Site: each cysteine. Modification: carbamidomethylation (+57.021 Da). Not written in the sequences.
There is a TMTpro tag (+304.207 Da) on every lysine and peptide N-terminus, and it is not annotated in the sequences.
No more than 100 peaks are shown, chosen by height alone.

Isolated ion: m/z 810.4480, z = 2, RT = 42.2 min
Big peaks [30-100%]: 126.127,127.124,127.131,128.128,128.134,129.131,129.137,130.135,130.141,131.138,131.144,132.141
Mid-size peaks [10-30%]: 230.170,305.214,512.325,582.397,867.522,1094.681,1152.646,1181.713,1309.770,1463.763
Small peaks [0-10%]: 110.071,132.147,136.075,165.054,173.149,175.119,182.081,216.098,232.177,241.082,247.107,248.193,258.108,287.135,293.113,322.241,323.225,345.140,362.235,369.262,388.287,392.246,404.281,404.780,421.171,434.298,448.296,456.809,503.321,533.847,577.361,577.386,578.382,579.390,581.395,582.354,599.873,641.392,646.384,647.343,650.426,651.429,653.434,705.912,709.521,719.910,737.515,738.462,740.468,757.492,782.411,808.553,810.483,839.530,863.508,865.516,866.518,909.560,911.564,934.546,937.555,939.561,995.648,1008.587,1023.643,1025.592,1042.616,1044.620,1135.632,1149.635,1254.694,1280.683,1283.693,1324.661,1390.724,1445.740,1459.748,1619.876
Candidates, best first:
* KASQASQEY (prob. 99%)
PTMs: only the fixed ones; Formula: C58[13C]14H116N14[15N]4O23; Observed mass: 1618.881 Da; Stretches of unproven order: S3-Q4
Assignments: 129.131 = tag reporter, 132.141 = tag reporter, 131.144 = tag reporter, 130.135 = tag reporter, 128.134 = tag reporter, 128.128 = tag reporter, 131.138 = tag reporter, 130.141 = tag reporter, 129.137 = tag reporter, 127.131 = tag reporter, 127.124 = tag reporter, 126.127 = tag reporter, 512.325 = b4++, 1094.681 = b5, 1181.713 = b6, 305.214 = intact tag, 1309.770 = b7, 995.648 = a4, 182.081 = y1, 136.075 = imm Y, 293.113 = y2-H2O, 737.515 = b1, 719.910 = b8++, 1619.876 = prec, 582.354 = b6-H2O++, 808.553 = b2, 646.384 = b7-H2O++, 132.147 = tag reporter, 1023.643 = b4, 421.171 = y3-H2O, 503.321 = b4-H2O++, 709.521 = a1, 345.140 = int SQE, 287.135 = int ASQ

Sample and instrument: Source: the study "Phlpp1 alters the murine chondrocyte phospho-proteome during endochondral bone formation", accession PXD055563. Sampled organism(s): Mus musculus. Conditions of this sample: material: chondrocytes; extract: total protein (unenriched); fraction: 05. Peptides were generated by digestion with trypsin. Instrument | Orbitrap Fusion Lumos.